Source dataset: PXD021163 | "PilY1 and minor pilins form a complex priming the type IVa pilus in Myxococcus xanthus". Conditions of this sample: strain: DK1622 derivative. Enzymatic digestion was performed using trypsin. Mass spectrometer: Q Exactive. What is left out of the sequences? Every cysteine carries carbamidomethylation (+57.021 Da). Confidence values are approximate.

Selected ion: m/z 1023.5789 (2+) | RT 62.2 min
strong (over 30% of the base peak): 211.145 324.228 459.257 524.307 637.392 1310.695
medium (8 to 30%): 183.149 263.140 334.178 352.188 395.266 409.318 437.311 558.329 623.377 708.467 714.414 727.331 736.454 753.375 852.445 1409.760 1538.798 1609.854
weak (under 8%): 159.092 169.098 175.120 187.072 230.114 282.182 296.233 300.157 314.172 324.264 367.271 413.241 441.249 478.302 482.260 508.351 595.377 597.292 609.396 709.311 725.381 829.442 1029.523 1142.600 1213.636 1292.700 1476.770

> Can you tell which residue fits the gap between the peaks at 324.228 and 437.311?
The gap equals 113.083 and corresponds to leucine or isoleucine (L/I), which has a residue mass of 113.084.

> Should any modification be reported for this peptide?
No.

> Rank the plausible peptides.
IPLIAEVPALAEDGVVPGGTK [99%]

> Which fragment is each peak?
459.257 -> y5, 558.329 -> y6, 714.414 -> y8, 829.442 -> y9, 1029.523 -> y11, 1142.600 -> y12, 1213.636 -> y13, 1310.695 -> y14, 1409.760 -> y15, 1538.798 -> y16, 1609.854 -> y17, 211.145 -> b2, 324.228 -> b3, 437.311 -> b4, 508.351 -> b5, 637.392 -> b6, 736.454 -> b7, 441.249 -> y5-H2O, 1292.700 -> y14-H2O, 183.149 -> a2, 296.233 -> a3, 409.318 -> a4, 609.396 -> a6, 708.467 -> a7, 169.098 -> PA internal, 282.182 -> PAL internal, 300.157 -> AEV internal, 314.172 -> IAE internal, 395.266 -> PLIA internal, 413.241 -> IAEV internal, 482.260 -> PALAE internal, 524.307 -> PLIAE internal, 597.292 -> PALAED internal, 623.377 -> PLIAEV internal

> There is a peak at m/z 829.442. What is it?
You are looking at y9 at m/z 829.442, which corresponds to the last 9 residues (DGVVPGGTK), charge 1+.

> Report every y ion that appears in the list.
y5, y6, y8, y9, y11, y12, y13, y14, y15, y16 and y17.

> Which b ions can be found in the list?
b2, b3, b4, b5, b6 and b7.

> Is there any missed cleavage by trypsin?
No missed cleavages.